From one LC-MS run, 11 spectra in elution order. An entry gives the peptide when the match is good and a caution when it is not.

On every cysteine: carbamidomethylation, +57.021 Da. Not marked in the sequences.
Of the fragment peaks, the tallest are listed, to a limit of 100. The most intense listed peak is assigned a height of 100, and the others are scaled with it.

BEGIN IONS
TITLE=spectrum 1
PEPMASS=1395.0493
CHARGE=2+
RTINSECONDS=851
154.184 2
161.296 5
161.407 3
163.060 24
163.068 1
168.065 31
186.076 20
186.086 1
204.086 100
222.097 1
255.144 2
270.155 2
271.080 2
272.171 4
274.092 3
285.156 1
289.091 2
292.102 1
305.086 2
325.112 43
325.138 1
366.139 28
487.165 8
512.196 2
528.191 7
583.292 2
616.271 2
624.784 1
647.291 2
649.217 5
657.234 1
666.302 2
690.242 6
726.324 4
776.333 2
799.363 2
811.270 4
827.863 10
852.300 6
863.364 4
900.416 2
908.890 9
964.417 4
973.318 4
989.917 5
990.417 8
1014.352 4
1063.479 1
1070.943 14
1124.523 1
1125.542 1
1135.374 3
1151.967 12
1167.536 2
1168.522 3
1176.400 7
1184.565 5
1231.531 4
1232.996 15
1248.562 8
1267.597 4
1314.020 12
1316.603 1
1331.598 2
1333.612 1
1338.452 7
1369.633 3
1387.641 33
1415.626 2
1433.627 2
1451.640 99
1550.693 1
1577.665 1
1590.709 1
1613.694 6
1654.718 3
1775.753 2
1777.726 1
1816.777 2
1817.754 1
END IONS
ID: ANVTSENNM[Oxidation]PR plus an N-glycan near 1541 Da; its composition is open
Probability: 0.90
Alternatives: -
Labelled peaks:
168.065 → HexNAc-2H2O oxonium
186.076 → HexNAc-H2O oxonium
186.086 → b2
204.086 → HexNAc oxonium
255.144 → y2-17
272.171 → y2
285.156 → b3
366.139 → HexHexNAc oxonium
528.191 → Hex2HexNAc oxonium
583.292 → y5-64
624.784 → Y0^2+
647.291 → y5
726.324 → Y1^2+
776.333 → y6
799.363 → y7-64
827.863 → Y2^2+
863.364 → y7
900.416 → y8-64
908.890 → Y3^2+
964.417 → y8
989.917 → Y4^2+
990.417 → Y4^2+ isotope
1063.479 → y9
1070.943 → Y5^2+
1248.562 → Y0
1451.640 → Y1
1654.718 → Y2
1816.777 → Y3

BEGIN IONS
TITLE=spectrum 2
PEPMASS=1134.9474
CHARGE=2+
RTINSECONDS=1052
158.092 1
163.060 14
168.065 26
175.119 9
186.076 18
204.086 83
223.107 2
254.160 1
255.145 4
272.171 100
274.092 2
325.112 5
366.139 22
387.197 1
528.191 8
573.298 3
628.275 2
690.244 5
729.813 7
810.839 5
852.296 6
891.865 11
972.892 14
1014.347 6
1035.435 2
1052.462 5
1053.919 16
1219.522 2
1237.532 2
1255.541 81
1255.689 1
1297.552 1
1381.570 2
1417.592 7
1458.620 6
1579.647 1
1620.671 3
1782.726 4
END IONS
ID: SYN[Glycan:HexNAc2Hex5]DSVDPR
Probability: 0.90
Alternatives: -
Error: +0.1 ppm | Intensity explained: 85% | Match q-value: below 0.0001 | Residues the ladder does not order: S1-D4, S5-V6
Labelled peaks:
158.092 → y1-17
168.065 → HexNAc-2H2O oxonium
175.119 → y1
186.076 → HexNAc-H2O oxonium
204.086 → HexNAc oxonium
223.107 → a2
254.160 → y2-18
255.145 → y2-17
272.171 → y2
366.139 → HexHexNAc oxonium
387.197 → y3
528.191 → Hex2HexNAc oxonium
573.298 → y5
628.275 → Y1^2+
729.813 → Y2^2+
810.839 → Y3^2+
891.865 → Y4^2+
972.892 → Y5^2+
1052.462 → Y0
1255.541 → Y1
1458.620 → Y2
1620.671 → Y3
1782.726 → Y4

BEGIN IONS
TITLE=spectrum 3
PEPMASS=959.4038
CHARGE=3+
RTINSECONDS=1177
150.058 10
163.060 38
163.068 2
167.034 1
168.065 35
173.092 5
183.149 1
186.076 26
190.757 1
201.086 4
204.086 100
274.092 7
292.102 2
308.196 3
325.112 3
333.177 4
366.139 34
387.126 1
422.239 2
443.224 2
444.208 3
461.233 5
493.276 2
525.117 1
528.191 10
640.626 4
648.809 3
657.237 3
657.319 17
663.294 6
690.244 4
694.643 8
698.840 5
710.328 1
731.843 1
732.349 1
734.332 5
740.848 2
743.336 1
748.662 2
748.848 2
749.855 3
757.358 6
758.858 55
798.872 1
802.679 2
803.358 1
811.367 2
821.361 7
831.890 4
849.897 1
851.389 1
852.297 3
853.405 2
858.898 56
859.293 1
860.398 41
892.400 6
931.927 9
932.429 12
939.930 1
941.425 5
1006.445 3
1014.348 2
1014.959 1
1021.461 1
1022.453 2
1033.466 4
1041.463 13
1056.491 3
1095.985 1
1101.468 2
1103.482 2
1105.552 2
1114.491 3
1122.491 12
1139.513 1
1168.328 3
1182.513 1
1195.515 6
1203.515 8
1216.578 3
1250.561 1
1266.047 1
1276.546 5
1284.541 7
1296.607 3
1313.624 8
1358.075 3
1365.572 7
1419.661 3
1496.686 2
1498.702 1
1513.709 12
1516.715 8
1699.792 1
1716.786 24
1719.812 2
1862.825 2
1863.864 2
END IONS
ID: AEPPLNASASDQGEK with an N-glycan of about 1362 Da, composition not settled
Probability: 0.90
Alternatives: -
Labelled peaks:
168.065 → HexNAc-2H2O oxonium
173.092 → a2
186.076 → HexNAc-H2O oxonium
201.086 → b2
204.086 → HexNAc oxonium
308.196 → internal-PPL
333.177 → y3
366.139 → HexHexNAc oxonium
422.239 → internal-PPLN
443.224 → y4-18
444.208 → y4-17
461.233 → y4
493.276 → internal-PPLNA
528.191 → Hex2HexNAc oxonium
640.626 → Y2^3+
648.809 → y13-17^2+
657.319 → y13^2+
663.294 → y6
694.643 → Y3^3+
734.332 → y7
748.662 → Y4^3+
757.358 → Y0^2+
802.679 → Y5^3+
803.358 → y8-18
821.361 → y8
858.898 → Y1^2+
892.400 → y9
931.927 → Y1+Fuc^2+
932.429 → Y1+Fuc^2+ isotope
1006.445 → y10
1033.466 → Y2+Fuc^2+
1041.463 → Y3^2+
1122.491 → Y4^2+
1203.515 → Y5^2+
1216.578 → y12
1296.607 → y13-17
1313.624 → y13
1513.709 → Y0
1716.786 → Y1
1862.825 → Y1+Fuc

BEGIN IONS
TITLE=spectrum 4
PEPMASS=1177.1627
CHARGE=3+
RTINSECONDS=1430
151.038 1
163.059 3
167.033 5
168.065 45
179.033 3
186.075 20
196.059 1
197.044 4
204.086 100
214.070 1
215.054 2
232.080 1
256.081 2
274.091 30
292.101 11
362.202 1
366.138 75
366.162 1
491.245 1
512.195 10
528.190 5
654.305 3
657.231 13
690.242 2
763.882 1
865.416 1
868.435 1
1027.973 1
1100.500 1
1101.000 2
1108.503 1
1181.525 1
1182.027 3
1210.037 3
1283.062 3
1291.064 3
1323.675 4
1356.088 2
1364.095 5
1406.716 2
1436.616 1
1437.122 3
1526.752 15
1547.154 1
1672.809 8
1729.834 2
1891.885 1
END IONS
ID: IVNETLYENTK plus an N-glycan near 2206 Da; its composition is open
Probability: 0.90
Alternatives: -
Labelled peaks:
168.065 → HexNAc-2H2O oxonium
186.075 → HexNAc-H2O oxonium
204.086 → HexNAc oxonium
274.091 → NeuAc-H2O oxonium
292.101 → NeuAc oxonium
362.202 → y3
366.138 → HexHexNAc oxonium
491.245 → y4
512.195 → HexHexNAcFuc oxonium
528.190 → Hex2HexNAc oxonium
654.305 → y5
657.231 → HexHexNAcNeuAc oxonium
763.882 → Y1^2+
865.416 → Y2^2+
868.435 → y7
1108.503 → Y5^2+
1323.675 → Y0
1526.752 → Y1
1672.809 → Y1+Fuc
1729.834 → Y2
1891.885 → Y3

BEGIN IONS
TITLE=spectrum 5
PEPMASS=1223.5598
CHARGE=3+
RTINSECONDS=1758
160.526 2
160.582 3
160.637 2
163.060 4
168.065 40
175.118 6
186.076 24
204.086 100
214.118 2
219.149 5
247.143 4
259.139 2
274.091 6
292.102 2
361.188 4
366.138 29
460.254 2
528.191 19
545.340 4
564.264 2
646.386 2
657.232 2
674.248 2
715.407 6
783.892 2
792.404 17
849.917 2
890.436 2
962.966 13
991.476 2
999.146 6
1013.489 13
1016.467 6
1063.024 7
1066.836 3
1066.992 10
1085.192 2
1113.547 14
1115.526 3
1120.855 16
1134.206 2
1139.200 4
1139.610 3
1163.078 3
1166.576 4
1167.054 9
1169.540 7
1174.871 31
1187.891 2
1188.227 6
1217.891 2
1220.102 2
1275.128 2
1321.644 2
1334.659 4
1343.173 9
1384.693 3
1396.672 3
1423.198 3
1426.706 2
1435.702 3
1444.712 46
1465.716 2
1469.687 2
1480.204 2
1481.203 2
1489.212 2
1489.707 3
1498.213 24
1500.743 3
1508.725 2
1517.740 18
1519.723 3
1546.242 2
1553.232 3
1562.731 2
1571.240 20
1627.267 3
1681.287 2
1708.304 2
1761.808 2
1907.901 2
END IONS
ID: FVNVTVTPEDQCRPNNVCTGVLTR plus an N-glycan near 892 Da; its composition is open
Probability: 0.90
Alternatives: -
Labelled peaks:
168.065 → HexNAc-2H2O oxonium
175.118 → y1
186.076 → HexNAc-H2O oxonium
204.086 → HexNAc oxonium
219.149 → a2
247.143 → b2
259.139 → y2-17
361.188 → b3
366.138 → HexHexNAc oxonium
460.254 → b4
528.191 → Hex2HexNAc oxonium
545.340 → y5
646.386 → y6
1115.526 → Y3^3+
1169.540 → Y4^3+

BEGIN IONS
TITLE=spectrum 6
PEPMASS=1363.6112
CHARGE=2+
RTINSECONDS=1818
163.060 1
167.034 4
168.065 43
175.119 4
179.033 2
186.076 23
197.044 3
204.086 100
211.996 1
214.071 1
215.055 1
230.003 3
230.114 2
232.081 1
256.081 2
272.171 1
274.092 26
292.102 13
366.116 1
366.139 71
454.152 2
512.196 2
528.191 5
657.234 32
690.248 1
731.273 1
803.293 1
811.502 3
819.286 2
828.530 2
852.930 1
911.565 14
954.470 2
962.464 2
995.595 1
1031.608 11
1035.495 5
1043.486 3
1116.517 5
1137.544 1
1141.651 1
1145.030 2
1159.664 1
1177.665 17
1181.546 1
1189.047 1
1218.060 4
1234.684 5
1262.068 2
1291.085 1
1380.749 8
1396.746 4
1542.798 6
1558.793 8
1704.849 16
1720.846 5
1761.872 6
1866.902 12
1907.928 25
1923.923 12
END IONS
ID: no confident match

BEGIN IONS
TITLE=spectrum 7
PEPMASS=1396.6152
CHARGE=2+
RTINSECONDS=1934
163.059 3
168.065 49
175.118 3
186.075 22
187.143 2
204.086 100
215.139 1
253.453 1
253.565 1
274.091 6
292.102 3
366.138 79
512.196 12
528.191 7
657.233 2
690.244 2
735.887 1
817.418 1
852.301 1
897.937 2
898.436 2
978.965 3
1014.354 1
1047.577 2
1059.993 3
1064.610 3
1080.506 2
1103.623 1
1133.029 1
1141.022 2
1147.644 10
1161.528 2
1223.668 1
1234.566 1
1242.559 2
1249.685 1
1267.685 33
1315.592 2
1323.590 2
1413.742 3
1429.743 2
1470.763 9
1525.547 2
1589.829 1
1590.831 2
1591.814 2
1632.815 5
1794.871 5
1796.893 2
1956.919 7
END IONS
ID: TLTLFNVTR plus an N-glycan near 1728 Da; its composition is open
Probability: 0.90
Alternatives: -
Labelled peaks:
168.065 → HexNAc-2H2O oxonium
175.118 → y1
186.075 → HexNAc-H2O oxonium
187.143 → a2
204.086 → HexNAc oxonium
215.139 → b2
366.138 → HexHexNAc oxonium
512.196 → HexHexNAcFuc oxonium
528.191 → Hex2HexNAc oxonium
735.887 → Y2^2+
897.937 → Y4^2+
898.436 → Y4^2+ isotope
978.965 → Y5^2+
1064.610 → Y0
1267.685 → Y1
1413.742 → Y1+Fuc
1470.763 → Y2
1632.815 → Y3
1794.871 → Y4
1956.919 → Y5

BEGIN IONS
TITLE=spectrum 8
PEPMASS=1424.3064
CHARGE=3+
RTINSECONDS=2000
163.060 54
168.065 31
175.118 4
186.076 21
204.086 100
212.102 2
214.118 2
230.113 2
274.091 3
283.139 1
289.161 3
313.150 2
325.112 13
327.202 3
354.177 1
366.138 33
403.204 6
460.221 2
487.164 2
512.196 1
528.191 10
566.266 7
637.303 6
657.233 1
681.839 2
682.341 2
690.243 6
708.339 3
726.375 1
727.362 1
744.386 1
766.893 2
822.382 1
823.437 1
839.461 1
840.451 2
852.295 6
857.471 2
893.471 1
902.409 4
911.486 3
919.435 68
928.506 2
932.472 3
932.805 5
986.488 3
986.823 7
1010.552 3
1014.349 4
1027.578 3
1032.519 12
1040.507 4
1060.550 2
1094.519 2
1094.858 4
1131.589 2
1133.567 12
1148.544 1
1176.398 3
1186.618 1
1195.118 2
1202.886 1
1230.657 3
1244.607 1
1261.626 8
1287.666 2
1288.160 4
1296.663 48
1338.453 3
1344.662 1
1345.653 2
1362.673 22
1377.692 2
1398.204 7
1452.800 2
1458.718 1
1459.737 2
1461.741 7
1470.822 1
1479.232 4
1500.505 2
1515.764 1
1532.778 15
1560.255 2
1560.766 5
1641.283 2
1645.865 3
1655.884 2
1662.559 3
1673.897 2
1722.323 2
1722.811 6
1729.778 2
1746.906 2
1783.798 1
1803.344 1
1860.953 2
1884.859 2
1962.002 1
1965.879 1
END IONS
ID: VNLTTNTIAVTQTLPNAAYNNR plus an N-glycan near 1882 Da; its composition is open
Probability: 0.90
Alternatives: -
Labelled peaks:
168.065 → HexNAc-2H2O oxonium
175.118 → y1
186.076 → HexNAc-H2O oxonium
204.086 → HexNAc oxonium
212.102 → internal-PN
214.118 → b2
230.113 → internal-TQ
274.091 → NeuAc-H2O oxonium
283.139 → internal-PNA
289.161 → y2
327.202 → b3
354.177 → internal-PNAA
366.138 → HexHexNAc oxonium
403.204 → y3
460.221 → y8^2+
512.196 → HexHexNAcFuc oxonium
528.191 → Hex2HexNAc oxonium
566.266 → y4
637.303 → y5
657.233 → HexHexNAcNeuAc oxonium
681.839 → y12^2+
682.341 → y12^2+ isotope
708.339 → y6
726.375 → b7-18
727.362 → b7-17
744.386 → b7
766.893 → y14^2+
822.382 → y7
823.437 → y15^2+
839.461 → b8-18
840.451 → b8-17
857.471 → b8
902.409 → y8-17
911.486 → b9-17
919.435 → y8
928.506 → b9
932.472 → Y2^3+
932.805 → Y2^3+ isotope
986.488 → Y3^3+
986.823 → Y3^3+ isotope
1010.552 → b10-17
1027.578 → b10
1032.519 → y9
1040.507 → Y4^3+
1094.519 → Y5^3+
1094.858 → Y5^3+ isotope
1133.567 → y10
1195.118 → Y0^2+
1244.607 → y11-17
1261.626 → y11
1296.663 → Y1^2+
1344.662 → y12-18
1345.653 → y12-17
1362.673 → y12
1398.204 → Y2^2+
1452.800 → b14-18
1461.741 → y13
1470.822 → b14
1479.232 → Y3^2+
1515.764 → y14-17
1532.778 → y14
1560.255 → Y4^2+
1560.766 → Y4^2+ isotope
1641.283 → Y5^2+
1645.865 → y15
1746.906 → y16
1860.953 → y17
1962.002 → y18

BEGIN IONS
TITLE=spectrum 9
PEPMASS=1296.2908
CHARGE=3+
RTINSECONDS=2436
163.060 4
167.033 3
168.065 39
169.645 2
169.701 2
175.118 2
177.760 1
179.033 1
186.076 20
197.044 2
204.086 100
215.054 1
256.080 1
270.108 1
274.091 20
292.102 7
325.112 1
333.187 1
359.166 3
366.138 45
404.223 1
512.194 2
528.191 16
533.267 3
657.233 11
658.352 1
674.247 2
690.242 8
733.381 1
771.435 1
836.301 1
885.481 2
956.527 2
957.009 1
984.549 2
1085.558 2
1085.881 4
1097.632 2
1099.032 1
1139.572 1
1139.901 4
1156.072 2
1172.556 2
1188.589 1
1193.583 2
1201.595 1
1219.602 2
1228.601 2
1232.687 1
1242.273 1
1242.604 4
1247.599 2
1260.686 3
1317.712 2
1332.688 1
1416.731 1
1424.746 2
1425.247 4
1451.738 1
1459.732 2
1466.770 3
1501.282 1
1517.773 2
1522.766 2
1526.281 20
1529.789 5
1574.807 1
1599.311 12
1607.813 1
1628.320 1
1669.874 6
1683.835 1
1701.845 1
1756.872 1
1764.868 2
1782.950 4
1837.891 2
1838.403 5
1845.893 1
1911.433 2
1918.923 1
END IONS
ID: RSDSVILNVLYGPDAPTISPLNTSYR plus an N-glycan near 1038 Da; its composition is open
Probability: 0.90
Alternatives: -
Labelled peaks:
168.065 → HexNAc-2H2O oxonium
175.118 → y1
186.076 → HexNAc-H2O oxonium
204.086 → HexNAc oxonium
270.108 → internal-GPD
359.166 → b3
366.138 → HexHexNAc oxonium
512.194 → HexHexNAcFuc oxonium
528.191 → Hex2HexNAc oxonium
658.352 → b6
771.435 → b7
885.481 → b8
984.549 → b9
1085.558 → Y2^3+
1097.632 → b10
1139.572 → Y3^3+
1139.901 → Y3^3+ isotope
1193.583 → Y4^3+
1247.599 → Y5^3+
1260.686 → b11
1317.712 → b12
1424.746 → Y0^2+
1425.247 → Y0^2+ isotope
1526.281 → Y1^2+
1529.789 → b14
1599.311 → Y1+Fuc^2+

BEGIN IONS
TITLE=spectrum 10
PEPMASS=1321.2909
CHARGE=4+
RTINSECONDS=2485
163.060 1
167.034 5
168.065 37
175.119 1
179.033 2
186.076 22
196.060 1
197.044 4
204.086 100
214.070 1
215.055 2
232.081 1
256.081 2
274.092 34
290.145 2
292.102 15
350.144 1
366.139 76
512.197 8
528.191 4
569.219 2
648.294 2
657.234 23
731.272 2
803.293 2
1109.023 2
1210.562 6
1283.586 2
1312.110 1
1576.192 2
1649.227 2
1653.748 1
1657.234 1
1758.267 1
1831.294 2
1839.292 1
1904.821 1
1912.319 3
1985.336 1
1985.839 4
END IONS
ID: unknown

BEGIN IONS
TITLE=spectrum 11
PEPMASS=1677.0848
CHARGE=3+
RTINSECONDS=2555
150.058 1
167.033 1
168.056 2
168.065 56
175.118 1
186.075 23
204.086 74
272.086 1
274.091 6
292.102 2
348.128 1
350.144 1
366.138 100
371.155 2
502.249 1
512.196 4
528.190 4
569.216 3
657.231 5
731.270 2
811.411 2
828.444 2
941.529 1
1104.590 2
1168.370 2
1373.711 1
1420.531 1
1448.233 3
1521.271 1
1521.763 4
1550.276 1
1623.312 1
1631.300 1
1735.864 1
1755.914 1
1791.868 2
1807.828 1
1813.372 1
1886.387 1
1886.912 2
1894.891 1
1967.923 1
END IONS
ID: SDSVILNVLYGPDAPTISPLNTSYR, glycosylated (about 2337 Da of glycan, composition uncertain)
Probability: 0.90
Alternatives: -
Labelled peaks:
168.065 → HexNAc-2H2O oxonium
175.118 → y1
186.075 → HexNAc-H2O oxonium
204.086 → HexNAc oxonium
272.086 → b3-18
366.138 → HexHexNAc oxonium
371.155 → b4-18
502.249 → b5
512.196 → HexHexNAcFuc oxonium
528.190 → Hex2HexNAc oxonium
811.411 → b8-17
828.444 → b8
941.529 → b9
1104.590 → b10
1448.233 → Y1^2+
1521.271 → Y1+Fuc^2+
1521.763 → Y1+Fuc^2+ isotope
1755.914 → b17

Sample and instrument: The digesting enzyme was trypsin. The experiment used HCD for fragmentation.